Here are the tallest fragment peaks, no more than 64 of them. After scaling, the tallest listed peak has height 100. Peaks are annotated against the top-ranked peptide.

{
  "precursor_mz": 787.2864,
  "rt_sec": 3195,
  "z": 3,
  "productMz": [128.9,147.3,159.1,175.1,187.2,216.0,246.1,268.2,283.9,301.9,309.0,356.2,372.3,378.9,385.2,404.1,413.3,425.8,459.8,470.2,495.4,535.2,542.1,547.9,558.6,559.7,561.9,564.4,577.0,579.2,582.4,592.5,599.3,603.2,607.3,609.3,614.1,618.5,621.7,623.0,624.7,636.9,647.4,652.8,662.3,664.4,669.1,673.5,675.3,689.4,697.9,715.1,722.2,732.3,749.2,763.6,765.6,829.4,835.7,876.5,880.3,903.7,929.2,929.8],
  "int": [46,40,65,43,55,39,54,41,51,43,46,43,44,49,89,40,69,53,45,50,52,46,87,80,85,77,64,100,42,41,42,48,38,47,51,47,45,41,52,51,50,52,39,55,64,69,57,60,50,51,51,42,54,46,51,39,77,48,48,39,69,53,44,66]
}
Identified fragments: 147.3 = y1; 187.2 = b2; 673.5 = b7; 715.1 = y12++
Top hit: DADASVNSGDDGDNDS[+79.9663]EANM[+15.9949]HK
Assignment confidence: toss-up, 60%
Other contenders: DADASVNS[+79.9663]GDDGDNDSEANM[+15.9949]HK [long shot, 20%]; DADAS[+79.9663]VNSGDDGDNDSEANM[+15.9949]HK [long shot, 15%]
The site of the modification is ambiguous.
Neutral mass: 2358.837 Da

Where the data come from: Sample organism: Saccharomyces cerevisiae. Protein digestion was performed with trypsin. The peptides were measured on Orbitrap Fusion Lumos. Fragments were measured at unit resolution, so match them within 0.5 m/z.